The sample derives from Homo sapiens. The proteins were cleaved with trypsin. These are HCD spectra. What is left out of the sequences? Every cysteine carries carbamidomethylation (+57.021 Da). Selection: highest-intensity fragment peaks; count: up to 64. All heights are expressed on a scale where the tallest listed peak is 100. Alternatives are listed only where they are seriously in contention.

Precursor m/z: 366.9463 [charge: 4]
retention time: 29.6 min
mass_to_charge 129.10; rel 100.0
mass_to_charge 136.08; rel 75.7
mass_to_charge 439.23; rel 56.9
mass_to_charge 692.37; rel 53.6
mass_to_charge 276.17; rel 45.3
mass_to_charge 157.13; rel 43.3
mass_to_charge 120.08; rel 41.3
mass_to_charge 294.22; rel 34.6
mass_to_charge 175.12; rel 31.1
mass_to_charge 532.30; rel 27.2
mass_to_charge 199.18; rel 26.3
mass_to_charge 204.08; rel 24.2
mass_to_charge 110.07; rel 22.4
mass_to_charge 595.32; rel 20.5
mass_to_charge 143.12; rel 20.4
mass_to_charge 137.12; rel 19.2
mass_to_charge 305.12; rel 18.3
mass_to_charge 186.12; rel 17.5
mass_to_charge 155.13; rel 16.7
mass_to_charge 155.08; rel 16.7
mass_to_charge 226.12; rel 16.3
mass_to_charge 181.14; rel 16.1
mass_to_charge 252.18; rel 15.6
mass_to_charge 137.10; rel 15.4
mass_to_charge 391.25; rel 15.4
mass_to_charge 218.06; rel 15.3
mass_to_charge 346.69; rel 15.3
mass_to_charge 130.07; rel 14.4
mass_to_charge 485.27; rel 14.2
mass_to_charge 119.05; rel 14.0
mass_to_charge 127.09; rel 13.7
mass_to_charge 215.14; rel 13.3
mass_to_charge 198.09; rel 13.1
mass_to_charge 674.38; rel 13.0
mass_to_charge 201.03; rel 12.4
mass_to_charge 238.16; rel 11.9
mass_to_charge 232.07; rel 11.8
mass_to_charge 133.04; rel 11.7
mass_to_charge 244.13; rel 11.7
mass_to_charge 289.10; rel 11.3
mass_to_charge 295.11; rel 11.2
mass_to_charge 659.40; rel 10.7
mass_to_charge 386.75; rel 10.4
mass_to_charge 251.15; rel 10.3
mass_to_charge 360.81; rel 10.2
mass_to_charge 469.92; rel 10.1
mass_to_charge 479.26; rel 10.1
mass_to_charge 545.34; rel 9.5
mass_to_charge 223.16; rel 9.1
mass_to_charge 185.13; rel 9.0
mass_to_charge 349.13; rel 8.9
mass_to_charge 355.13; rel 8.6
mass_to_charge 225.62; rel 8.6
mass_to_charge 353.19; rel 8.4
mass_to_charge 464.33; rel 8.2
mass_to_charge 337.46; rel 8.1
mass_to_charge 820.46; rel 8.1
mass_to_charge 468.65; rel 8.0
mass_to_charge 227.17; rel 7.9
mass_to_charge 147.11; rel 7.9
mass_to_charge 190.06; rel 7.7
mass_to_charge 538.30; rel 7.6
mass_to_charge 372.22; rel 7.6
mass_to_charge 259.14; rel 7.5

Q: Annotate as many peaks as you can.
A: [(175.12, "y1"), (276.17, "y2"), (439.23, "y3"), (538.30, "y4"), (595.32, "y5"), (692.37, "y6"), (346.69, "y6++"), (820.46, "y7"), (532.30, "y9++"), (469.92, "y12+++"), (218.06, "b2"), (289.10, "b3"), (259.14, "y2-NH3"), (190.06, "a2"), (372.22, "internal KDK"), (133.04, "imm(C(cam))"), (136.08, "imm(Y)")]

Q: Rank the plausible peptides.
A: {"GCALKDKPGVYTR": "99%"}